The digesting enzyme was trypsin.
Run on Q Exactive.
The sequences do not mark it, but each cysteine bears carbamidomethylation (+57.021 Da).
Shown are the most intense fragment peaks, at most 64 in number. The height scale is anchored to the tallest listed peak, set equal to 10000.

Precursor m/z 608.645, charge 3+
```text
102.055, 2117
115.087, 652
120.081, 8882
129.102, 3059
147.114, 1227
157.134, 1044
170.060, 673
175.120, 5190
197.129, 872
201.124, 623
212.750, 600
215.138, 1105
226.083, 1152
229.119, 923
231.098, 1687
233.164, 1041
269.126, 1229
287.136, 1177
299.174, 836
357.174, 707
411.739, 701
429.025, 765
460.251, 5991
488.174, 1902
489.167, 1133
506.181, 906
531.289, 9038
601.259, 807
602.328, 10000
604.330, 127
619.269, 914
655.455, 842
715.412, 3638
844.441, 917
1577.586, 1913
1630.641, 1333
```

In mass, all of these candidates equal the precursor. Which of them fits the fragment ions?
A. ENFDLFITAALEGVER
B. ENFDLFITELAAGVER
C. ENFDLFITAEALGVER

Answer: B

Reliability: 0.99
Explained peaks: y6 at 602.328, y5 at 531.289, imm(F) at 120.081, y4 at 460.251, y1 at 175.120, y7 at 715.412, a1 at 102.055, b4-H2O at 488.174, internal TE at 231.098, y2-NH3 at 287.136, b2-H2O at 226.083, b4-NH3 at 489.167, internal IT at 215.138, internal DL at 229.119, y8 at 844.441, b5 at 619.269, b4 at 506.181, internal IT-H2O at 197.129, internal AAGV at 299.174, b5-H2O at 601.259, internal AGVE at 357.174, internal DL-CO at 201.124